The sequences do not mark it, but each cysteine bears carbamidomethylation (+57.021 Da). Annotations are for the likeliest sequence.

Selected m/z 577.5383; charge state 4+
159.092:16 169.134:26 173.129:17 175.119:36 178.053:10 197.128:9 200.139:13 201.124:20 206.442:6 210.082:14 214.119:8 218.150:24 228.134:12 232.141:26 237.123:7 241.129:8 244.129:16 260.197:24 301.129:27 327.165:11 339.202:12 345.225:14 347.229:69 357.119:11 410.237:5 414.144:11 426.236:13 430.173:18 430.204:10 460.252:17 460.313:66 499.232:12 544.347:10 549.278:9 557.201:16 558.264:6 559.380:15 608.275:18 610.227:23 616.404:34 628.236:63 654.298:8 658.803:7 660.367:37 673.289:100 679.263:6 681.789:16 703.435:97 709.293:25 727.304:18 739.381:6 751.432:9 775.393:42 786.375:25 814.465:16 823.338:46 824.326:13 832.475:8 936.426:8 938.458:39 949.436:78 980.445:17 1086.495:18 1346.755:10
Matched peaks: [(173.129, "IS-CO internal"), (201.124, "IS internal"), (241.129, "b2-NH3"), (244.129, "SGV internal"), (260.197, "y2"), (301.129, "YH internal"), (347.229, "y3"), (414.144, "HEM[Oxidation] internal"), (430.173, "YHE internal"), (460.313, "y4"), (558.264, "b5"), (559.380, "y5"), (608.275, "b10(2+)"), (616.404, "y6"), (673.289, "b6"), (681.789, "b11(2+)"), (703.435, "y7"), (786.375, "b7"), (814.465, "y8-H2O"), (832.475, "y8"), (949.436, "b8"), (1086.495, "b9")]
Match: TREGNDLYHEM[Oxidation]IESGVISLK - almost certain
PTMs: oxidation on M11 | Calculated mass: 2306.1213 Da | Error: +1.2 ppm | Bonds covered: 14 of 19 | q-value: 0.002

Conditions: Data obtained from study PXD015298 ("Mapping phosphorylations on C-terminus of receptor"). Source organism: Spodoptera frugiperda. Sample details: extract: in-gel tryptic digest. Protease used: trypsin. What were the spectra measured on? Q Exactive HF. Multiply charged fragments may be listed at their singly charged m/z, since the data were charge-deconvoluted.